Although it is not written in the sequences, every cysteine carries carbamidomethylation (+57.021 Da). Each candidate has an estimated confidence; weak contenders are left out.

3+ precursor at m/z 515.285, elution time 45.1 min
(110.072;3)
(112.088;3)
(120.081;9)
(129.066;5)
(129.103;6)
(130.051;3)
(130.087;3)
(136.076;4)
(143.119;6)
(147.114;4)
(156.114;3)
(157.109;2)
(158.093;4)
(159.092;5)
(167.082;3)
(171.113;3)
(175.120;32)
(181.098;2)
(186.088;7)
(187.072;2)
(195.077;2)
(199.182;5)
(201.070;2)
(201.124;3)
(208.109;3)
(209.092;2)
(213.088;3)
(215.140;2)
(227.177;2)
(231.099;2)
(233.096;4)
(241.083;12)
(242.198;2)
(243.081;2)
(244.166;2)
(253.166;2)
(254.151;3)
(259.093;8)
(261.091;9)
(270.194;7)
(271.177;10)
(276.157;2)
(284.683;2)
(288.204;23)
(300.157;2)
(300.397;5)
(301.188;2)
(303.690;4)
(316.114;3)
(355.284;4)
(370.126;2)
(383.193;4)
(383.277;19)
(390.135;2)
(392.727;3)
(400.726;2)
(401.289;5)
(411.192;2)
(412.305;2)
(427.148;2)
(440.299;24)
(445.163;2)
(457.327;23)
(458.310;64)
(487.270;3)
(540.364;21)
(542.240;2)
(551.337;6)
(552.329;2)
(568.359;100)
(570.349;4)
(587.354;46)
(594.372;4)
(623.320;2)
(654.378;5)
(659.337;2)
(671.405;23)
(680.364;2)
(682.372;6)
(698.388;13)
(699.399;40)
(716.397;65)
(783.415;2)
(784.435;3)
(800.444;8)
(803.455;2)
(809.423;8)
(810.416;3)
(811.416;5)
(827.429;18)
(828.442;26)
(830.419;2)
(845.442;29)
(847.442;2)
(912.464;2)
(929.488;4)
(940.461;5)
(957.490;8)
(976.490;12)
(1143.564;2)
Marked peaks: 175.12 y1; 288.20 y2; 401.29 y3; 458.31 y4; 587.35 y5; 716.40 y6; 845.44 y7; 976.49 y8; 270.19 b2; 383.28 b3; 440.30 b4; 568.36 b5; 284.68 b5++; 699.40 b6; 828.44 b7; 957.49 b8; 157.11 y1-H2O; 158.09 y1-NH3; 271.18 y2-NH3; 698.39 y6-H2O; 827.43 y7-H2O; 253.17 b2-NH3; 551.34 b5-NH3; 682.37 b6-NH3; 811.42 b7-NH3; 940.46 b8-NH3; 242.20 a2; 355.28 a3; 412.31 a4; 540.36 a5; 671.41 a6; 800.44 a7; 929.49 a8; 143.12 int LG-CO; 171.11 int LG; 186.09 int GQ; 187.07 int EG; 199.18 int LL-CO; 227.18 int LL; 231.10 int EE-CO; 233.10 int ME-CO; 241.08 int EE-H2O; 243.08 int ME-H2O; 259.09 int EE; 261.09 int ME; 300.16 int EGI; 316.11 int EEG; 390.14 int MEE; 112.09 Imm-R-NH3
Putative peptide: RLLGQMEEEGILR
Est. probability: 99%
Could also be: none in contention
Molecular formula: C65H114N20O21S; Monoisotopic mass: 1542.8188 Da; Bonds covered: 11 of 12; Peptide ends: one end was not made by the enzyme

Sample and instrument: The sample analysed here came from Homo sapiens. Proteins were proteolysed with trypsin. Which instrument and fragmentation? Q Exactive and HCD.